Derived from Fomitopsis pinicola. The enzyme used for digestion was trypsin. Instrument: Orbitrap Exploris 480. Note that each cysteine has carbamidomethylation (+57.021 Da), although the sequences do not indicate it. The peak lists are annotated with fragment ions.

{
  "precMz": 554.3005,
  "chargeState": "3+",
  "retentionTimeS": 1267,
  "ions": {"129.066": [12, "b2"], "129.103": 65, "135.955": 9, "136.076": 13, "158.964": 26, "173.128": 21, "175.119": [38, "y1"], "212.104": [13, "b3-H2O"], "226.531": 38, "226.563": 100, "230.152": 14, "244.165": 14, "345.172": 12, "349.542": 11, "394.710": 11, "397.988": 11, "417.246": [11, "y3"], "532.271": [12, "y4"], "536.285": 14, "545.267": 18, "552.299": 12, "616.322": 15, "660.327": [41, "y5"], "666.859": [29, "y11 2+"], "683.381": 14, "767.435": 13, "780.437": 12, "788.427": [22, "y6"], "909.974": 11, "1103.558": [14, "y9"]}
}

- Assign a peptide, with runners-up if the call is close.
  GATVTKDTVKQDLER, probability 99%

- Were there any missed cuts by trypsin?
  Cleavage did not occur after K6 and K10; the total is 2.

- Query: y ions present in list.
  y1, y3, y4, y5, y6, y9 and y11.

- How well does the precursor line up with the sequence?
  Compared with the calculated m/z (554.3003), the error amounts to +0.3 ppm.